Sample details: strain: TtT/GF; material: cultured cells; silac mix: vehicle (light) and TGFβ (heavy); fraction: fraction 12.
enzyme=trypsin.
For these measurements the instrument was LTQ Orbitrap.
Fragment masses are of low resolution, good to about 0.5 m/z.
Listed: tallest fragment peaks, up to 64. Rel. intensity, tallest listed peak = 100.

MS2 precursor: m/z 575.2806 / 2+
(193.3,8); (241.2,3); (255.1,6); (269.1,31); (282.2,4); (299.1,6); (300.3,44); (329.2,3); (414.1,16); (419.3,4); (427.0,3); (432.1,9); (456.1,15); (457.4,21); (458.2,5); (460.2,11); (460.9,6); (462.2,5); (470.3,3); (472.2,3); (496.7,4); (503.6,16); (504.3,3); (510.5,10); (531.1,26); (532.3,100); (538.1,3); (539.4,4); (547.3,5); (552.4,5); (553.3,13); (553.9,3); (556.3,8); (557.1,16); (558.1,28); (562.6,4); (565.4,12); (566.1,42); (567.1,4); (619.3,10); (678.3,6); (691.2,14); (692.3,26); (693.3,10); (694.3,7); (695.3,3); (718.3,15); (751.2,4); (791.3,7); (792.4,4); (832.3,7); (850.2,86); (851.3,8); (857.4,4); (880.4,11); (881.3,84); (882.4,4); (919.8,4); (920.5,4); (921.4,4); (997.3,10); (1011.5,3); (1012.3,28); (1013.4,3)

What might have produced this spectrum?
GNPYVSADAQK
How sure: 0.90

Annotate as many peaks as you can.
a3 241.2
b3 269.1
y3-NH3 329.2
b4-H2O 414.1
b4 432.1
b5 531.1
y5 532.3
precursor-H2O^2+ 566.1
y6 619.3
y7 718.3
b9-H2O 857.4
y8 881.3
y8 M+1 882.4

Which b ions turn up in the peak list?
b3, b4 and b5.

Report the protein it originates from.
Discoidin, CUB and LCCL domain-containing protein 1 (Dcbld1, Q9D4J3), residues 279 to 289.

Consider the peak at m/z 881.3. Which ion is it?
The ion observed at m/z 881.3 is y8. It represents the last 8 residues (YVSADAQK), charge 1+.